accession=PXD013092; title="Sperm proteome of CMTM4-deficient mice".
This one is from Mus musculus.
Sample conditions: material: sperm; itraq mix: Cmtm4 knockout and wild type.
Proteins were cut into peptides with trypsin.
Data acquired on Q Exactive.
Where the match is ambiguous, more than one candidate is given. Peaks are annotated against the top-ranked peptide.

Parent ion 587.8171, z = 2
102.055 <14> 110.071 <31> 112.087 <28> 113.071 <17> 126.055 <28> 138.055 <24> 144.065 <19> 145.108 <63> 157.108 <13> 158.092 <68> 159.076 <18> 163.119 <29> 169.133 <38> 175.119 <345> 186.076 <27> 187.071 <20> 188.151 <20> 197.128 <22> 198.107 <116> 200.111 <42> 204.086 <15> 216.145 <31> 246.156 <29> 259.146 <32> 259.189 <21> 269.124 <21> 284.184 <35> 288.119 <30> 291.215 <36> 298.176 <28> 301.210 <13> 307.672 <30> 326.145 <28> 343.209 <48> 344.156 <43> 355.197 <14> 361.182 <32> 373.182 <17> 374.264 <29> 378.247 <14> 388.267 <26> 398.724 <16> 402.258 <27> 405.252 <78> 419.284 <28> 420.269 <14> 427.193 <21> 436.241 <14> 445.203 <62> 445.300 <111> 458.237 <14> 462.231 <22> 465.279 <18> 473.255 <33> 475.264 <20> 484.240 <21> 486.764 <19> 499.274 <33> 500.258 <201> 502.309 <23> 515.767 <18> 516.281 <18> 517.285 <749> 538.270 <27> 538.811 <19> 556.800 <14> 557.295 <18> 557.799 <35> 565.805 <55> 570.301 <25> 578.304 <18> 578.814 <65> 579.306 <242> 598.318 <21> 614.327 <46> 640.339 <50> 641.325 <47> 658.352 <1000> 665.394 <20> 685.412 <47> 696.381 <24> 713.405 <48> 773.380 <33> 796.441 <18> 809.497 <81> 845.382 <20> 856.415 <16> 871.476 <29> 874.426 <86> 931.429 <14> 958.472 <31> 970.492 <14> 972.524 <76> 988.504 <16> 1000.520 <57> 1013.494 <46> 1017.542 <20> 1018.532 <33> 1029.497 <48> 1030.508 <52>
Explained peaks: 175.12 (y1 +R) | 361.18 (y3 +GE) | 462.23 (y4 +T) | 658.35 (y6 +PV) | 773.38 (y7 +D) | 874.43 (y8 +T) | 301.21 (b1 +[iTRAQ4plex]-R) | 402.26 (b2 +T) | 517.29 (b3 +D) | 307.67 (b4^2 +P) | 713.41 (b5 +V) | 871.48 (b7 +TG) | 436.24 (b7^2) | 1000.52 (b8 +E) | 157.11 (y1-18) | 158.09 (y1-17) | 344.16 (y3-17) | 445.20 (y4-17) | 640.34 (y6-18) | 641.33 (y6-17) | 856.42 (y8-18) | 499.27 (b3-18) | 500.26 (b3-17) | 696.38 (b5-17) | 796.44 (b6-18) | 398.72 (b6-18^2) | 374.26 (a2) | 685.41 (a5) | 972.52 (a8) | 578.81 (precursor-18^2) | 579.31 (precursor-17^2) | 159.08 (internal-TG) | 169.13 (internal-PV-28) | 187.07 (internal-GE) | 197.13 (internal-PV) | 288.12 (internal-TGE) | 298.18 (internal-PVT) | 355.20 (internal-PVTG) | 484.24 (internal-PVTGE) | 102.06 (immonium E) | 112.09 (immonium R-17) | 145.11 (tag ion)
Leading candidate: [iTRAQ4plex]-RTDPVTGER (prob. 99%)
Mods: an iTRAQ 4-plex tag on the N-terminus; Elemental formula: C45[13C]3H83N16[15N]O17; Theoretical neutral mass: 1173.6224 Da; Precursor error: -2.3 ppm; Matched intensity: 68%; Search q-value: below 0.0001; Taxon: Mus musculus; Residues whose order the peaks leave open: none